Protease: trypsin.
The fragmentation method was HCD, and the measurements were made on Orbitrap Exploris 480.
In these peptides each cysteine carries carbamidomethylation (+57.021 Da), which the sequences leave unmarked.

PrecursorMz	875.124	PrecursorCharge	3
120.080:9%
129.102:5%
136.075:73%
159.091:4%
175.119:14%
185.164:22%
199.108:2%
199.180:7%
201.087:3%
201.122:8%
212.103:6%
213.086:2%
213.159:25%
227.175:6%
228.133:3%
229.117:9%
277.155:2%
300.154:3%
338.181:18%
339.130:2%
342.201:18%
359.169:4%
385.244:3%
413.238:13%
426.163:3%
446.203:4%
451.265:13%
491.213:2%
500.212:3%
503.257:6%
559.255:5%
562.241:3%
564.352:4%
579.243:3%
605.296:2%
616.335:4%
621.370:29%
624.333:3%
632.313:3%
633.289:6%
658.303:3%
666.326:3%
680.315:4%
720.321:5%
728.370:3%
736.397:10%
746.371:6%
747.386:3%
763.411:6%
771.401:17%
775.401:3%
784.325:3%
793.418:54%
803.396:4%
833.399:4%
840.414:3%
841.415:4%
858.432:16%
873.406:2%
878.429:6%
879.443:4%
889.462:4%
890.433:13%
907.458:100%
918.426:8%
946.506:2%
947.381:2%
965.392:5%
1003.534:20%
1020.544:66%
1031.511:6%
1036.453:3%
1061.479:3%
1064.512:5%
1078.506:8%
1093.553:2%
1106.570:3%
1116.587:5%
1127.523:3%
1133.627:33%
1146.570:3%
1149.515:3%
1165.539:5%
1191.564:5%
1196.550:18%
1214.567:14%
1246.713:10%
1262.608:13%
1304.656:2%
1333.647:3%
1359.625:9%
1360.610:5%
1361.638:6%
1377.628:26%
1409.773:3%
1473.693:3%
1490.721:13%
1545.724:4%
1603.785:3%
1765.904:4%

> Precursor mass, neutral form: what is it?
2622.350 Da, found by subtracting 1.00728 from the m/z and multiplying the difference by 3.

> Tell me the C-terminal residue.
R (arginine).

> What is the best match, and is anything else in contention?
LVEAPNFSPDGSYLLLNGDGLLYR - 90%

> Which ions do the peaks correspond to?
175.119 (y1), 338.181 (y2), 451.265 (y3), 564.352 (y4), 621.370 (y5), 736.397 (y6), 793.418 (y7), 907.458 (y8), 1020.544 (y9), 1133.627 (y10), 1246.713 (y11), 1409.773 (y12), 1765.904 (y16), 213.159 (b2), 342.201 (b3), 413.238 (b4), 624.333 (b6), 771.401 (b7), 858.432 (b8), 1127.523 (b11), 1214.567 (b12), 1377.628 (b13), 1490.721 (b14), 1603.785 (b15), 775.401 (y7-H2O), 890.433 (y8-NH3), 840.414 (b8-H2O), 1196.550 (b12-H2O), 1359.625 (b13-H2O), 1360.610 (b13-NH3), 1473.693 (b14-NH3), 185.164 (a2), 385.244 (a4), 199.180 (internal LL-CO), 201.087 (internal EA), 212.103 (internal PN), 213.086 (internal PD), 227.175 (internal LL), 228.133 (internal LN), 277.155 (internal YL), 300.154 (internal VEA), 359.169 (internal PNF), 446.203 (internal PNFS), 120.080 (immonium F), 136.075 (immonium Y)
Likely also present: DLFDAAGLKM[Oxidation]PDAPTWDFIADAAR/3 at m/z 875.09, with 229.117 (b2), 491.213 (b4), 503.257 (y5), 616.335 (y6), 633.289 (b6), 763.411 (y7), 803.396 (b8), 878.429 (y8), 1064.512 (y9), 1262.608 (y11), 1333.647 (y12), 1361.638 (b13), 1545.724 (y14)